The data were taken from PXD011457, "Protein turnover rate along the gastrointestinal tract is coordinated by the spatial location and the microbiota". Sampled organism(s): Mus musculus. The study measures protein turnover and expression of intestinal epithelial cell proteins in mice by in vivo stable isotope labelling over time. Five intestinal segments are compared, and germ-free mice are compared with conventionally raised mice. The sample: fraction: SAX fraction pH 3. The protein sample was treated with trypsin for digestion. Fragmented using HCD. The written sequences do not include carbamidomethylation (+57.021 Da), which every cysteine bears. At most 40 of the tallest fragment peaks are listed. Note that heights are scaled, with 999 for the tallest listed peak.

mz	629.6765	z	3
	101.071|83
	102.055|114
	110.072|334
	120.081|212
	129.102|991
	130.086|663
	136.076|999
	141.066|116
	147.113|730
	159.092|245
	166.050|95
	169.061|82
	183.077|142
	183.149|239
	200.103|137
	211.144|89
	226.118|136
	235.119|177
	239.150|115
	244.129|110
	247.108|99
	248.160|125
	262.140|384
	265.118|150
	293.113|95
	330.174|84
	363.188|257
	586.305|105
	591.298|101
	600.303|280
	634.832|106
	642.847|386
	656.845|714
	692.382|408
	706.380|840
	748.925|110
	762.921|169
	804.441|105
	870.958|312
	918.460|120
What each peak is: y1 +K = 147.113 | y2 +D = 262.140 | y3 +T = 363.188 | b5^2+ = 330.174 | b9^2+ = 600.303 | b10^2+ +L = 656.845 | b11^2+ +V = 706.380 | b12^2+ +I = 762.921 | b14^2+ +TD = 870.958 | y1-H2O = 129.102 | y1-NH3 = 130.086 | y2-H2O = 244.129 | b2-NH3 = 239.150 | b2-NH3^2+ = 120.081 | b7-NH3 = 918.460 | b9-H2O^2+ = 591.298 | b13-H2O^2+ = 804.441 | int. YT-H2O = 247.108 | int. YT = 265.118 | imm. Y = 136.076
Top hit: VRCSRYLYTLVITDK - 99%
Modifications: only the fixed ones; Mass error: -0.4 ppm; Bonds covered: 7 of 14; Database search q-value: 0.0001; Protein: Large ribosomal subunit protein eL38 (Rpl38, Q9JJI8); Species: Mus musculus; Observed mass: 1886.008 Da